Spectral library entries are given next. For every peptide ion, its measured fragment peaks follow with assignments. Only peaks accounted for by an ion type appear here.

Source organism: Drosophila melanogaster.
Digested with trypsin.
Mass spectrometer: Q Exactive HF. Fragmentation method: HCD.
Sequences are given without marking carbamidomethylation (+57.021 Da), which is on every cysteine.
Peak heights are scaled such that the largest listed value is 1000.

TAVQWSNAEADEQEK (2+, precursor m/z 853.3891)
BEGIN PEAKS
129.102: 184 "y1-18"
130.086: 153 "y1-17"
145.097: 290 "a2"
173.092: 982 "b2"
228.135: 622 "internal-VQ"
272.160: 254 "b3"
648.282: 179 "y5"
1033.439: 186 "y9"
1120.471: 851 "y10"
1306.547: 1000 "y11"
END PEAKS
Assignment confidence: 0.99